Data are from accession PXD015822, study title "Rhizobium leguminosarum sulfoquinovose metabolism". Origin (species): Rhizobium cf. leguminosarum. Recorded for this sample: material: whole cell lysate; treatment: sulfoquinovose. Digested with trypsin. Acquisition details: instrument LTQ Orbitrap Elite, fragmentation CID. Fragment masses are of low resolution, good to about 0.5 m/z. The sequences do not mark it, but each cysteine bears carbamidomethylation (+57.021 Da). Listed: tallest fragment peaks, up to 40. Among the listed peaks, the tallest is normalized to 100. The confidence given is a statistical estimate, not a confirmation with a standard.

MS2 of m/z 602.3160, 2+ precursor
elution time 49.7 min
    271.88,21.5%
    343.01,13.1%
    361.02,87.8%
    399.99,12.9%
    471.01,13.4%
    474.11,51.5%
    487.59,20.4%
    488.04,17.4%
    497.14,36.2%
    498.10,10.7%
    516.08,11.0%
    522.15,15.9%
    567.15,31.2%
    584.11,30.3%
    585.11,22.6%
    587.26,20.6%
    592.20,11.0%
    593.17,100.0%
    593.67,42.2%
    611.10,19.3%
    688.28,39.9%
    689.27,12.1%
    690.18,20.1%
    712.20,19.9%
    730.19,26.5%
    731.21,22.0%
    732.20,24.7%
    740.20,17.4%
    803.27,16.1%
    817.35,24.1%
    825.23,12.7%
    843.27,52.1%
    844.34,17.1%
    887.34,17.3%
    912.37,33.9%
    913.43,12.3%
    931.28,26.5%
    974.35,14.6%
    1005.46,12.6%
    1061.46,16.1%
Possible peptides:
1) AADEETLLSVR [0.99]
Formula: C50H86N14O20
Intensity explained: 58%
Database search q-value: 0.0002
Stretches of unproven order: D3-E4, S9-R11
Fragment assignments:
m/z 343.01: y3-H2O
m/z 361.02: y3
m/z 474.11: y4
m/z 488.04: a5
m/z 516.08: b5
m/z 567.15: y10++
m/z 587.26: y5
m/z 593.17: precursor-H2O++
m/z 688.28: y6
m/z 689.27: y6 isotope
m/z 712.20: b7-H2O
m/z 730.19: b7
m/z 817.35: y7
m/z 825.23: b8-H2O
m/z 843.27: b8
m/z 844.34: b8 isotope
m/z 912.37: b9-H2O
m/z 913.43: b9-H2O isotope
m/z 1061.46: y9